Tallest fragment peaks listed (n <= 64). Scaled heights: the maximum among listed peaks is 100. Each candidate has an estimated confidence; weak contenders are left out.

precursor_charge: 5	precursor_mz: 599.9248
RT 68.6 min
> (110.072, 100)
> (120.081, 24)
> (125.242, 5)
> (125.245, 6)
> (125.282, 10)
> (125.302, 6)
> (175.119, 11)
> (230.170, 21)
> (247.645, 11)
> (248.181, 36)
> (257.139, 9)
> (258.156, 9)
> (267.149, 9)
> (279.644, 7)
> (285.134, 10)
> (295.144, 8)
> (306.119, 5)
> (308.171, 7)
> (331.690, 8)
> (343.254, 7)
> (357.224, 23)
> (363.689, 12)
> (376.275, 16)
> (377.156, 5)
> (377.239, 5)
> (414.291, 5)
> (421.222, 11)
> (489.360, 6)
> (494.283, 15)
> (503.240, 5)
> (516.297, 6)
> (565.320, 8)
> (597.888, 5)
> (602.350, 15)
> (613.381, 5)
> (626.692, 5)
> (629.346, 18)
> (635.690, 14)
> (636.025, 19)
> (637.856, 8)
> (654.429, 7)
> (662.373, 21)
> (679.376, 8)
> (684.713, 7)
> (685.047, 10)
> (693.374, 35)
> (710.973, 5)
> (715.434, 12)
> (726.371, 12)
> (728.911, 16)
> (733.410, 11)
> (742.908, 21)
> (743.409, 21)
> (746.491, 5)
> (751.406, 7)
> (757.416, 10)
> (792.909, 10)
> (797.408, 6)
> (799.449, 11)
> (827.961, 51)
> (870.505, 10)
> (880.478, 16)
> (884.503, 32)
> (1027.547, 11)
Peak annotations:
y1 +R	175.119
y3 +VM[+15.9949]	421.222
y4(2+) +H	279.644
y6 +PA	726.371
y6(2+)	363.689
y7 +A	797.408
b1 +[+229.1629]-L	343.254
b2 +A	414.291
b7(2+)	516.297
b9(2+) +PE	629.346
b10(2+) +Q	693.374
b11(2+) +V	742.908
b12(2+) +L	799.449
b13(2+) +G	827.961
b14(2+) +L	884.503
b15(3+) +H	635.690
b16(3+) +F	684.713
b18(3+) +FA	757.416
y2-CH4SO	258.156
y3-CH4SO	357.224
y4-CH4SO	494.283
y4-CH4SO(2+)	247.645
y5-CH4SO	565.320
y6-CH4SO	662.373
y6-CH4SO(2+)	331.690
y7-CH4SO	733.410
y8-CH4SO	880.478
y9-CH4SO	1027.547
internal-HF-CO	257.139
internal-FF-CO	267.149
internal-HF	285.134
internal-FF	295.144
internal-GLH	308.171
internal-HFFA	503.240
imm H	110.072
imm F	120.081
whole tag	230.170
b15(3+) 13C	636.025
b16(3+) 13C	685.047
b11(2+) 13C	743.409
Interpretation: [+229.1629]-LASC[+57.0215]TLRPEQVLGLHFFAPAHVM[+15.9949]R [very strong, 99%]
PTMs: a TMT 6/10/11-plex tag on the N-terminus, carbamidomethylation on C4 and oxidation on M23; Theoretical neutral mass: 2994.5887 Da; Precursor error: -0.4 ppm; Share of listed intensity explained: 75%; Source protein: Peroxisomal bifunctional enzyme (ehhadh, A0A8C5F889); Protein positions: 407-430; Species: Gadus morhua; Precursor neutral mass: 2994.588 Da; Order taken from the database: S3-R7, P8-E9, P19-A20, V22-M23

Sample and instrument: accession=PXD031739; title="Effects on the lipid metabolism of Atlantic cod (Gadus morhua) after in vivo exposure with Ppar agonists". The sample was obtained from Gadus morhua. The sample: material: liver. Enzyme used for proteolysis: trypsin. Mass spectrometer Q Exactive, fragmentation HCD.